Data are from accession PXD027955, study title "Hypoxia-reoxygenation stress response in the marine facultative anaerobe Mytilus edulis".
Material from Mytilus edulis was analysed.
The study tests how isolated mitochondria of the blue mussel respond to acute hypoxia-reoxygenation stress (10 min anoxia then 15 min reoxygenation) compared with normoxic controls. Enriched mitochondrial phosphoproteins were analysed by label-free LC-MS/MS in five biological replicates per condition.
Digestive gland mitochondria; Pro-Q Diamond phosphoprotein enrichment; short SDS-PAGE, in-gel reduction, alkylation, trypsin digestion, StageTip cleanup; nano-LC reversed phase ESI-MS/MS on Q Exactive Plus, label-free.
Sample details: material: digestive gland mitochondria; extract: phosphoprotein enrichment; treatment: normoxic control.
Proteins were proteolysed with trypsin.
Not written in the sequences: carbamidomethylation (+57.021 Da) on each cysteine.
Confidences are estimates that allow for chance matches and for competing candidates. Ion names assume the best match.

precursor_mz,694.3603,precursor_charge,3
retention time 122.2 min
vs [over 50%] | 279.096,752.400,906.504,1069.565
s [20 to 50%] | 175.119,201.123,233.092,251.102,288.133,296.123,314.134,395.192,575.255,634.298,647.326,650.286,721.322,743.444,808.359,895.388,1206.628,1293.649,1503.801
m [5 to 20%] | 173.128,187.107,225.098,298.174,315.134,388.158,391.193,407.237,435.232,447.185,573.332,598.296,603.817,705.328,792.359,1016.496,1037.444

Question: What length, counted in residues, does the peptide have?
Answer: Number of residues: 18.

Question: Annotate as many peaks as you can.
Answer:
y1	175.119
y5	573.332
y7	743.444
y8	906.504
y9	1069.565
y10	1206.628
y10(2+)	603.817
y11	1293.649
y11(2+)	647.326
y13	1503.801
y13(2+)	752.400
b2	279.096
b4-18	447.185
a2	251.102
int. SI-28	173.128
int. VS	187.107
int. SI	201.123
int. SH	225.098
int. SIP	298.174
int. SHY	388.158
int. PLSH	435.232
int. PLSHY	598.296

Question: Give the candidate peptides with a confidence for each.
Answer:
1. YDVSIPLSHYYGLVEAVR, confident, 99%

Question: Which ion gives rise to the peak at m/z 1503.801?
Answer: Peak m/z 1503.801 -> y13: the last 13 residues (PLSHYYGLVEAVR), charge 1+.

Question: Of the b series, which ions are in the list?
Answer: b2.

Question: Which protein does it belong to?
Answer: D-2-hydroxyglutarate dehydrogenase, mitochondrial (MEDL_62407, A0A8S3V789), residues 393 to 410.